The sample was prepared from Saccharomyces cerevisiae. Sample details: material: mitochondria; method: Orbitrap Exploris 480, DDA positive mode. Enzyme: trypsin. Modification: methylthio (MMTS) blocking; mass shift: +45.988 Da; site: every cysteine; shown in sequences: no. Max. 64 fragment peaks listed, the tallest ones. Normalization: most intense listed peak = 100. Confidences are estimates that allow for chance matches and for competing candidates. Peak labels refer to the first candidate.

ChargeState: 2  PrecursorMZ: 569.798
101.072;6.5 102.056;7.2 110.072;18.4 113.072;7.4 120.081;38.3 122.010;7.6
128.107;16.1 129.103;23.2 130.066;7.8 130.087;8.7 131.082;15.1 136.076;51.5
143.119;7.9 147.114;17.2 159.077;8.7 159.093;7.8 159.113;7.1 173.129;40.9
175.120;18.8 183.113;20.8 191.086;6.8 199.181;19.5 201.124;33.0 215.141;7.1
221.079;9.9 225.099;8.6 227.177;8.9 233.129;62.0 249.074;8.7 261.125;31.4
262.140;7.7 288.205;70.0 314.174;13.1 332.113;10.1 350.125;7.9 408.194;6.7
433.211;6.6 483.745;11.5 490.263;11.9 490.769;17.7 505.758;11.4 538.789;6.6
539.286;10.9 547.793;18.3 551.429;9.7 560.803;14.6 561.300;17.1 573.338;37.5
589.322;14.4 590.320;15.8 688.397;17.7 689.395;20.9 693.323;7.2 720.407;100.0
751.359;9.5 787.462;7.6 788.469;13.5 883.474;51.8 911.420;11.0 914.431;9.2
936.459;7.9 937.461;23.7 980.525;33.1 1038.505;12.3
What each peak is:
  175.120 y1+ +R
  288.205 y2+ +I
  573.338 y5+ +GLD
  720.407 y6+ +F
  883.474 y7+ +Y
  980.525 y8+ +P
  490.769 y8++
  159.077 b2+ +GT
  131.082 a2+
  408.194 int PYF
  433.211 int FGLD
  120.081 Imm-F
  136.076 Imm-Y
Match: GTPYFGLDIR
Conf.: firm
Modified residues: none
Matched intensity: 39%
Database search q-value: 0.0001
Source protein: NAD-capped RNA hydrolase NPY1 (NPY1, P53164)
Species: Saccharomyces cerevisiae
Neutral mass: 1137.581 Da
Order not fixed by the main ion series: G1-T2, G6-D8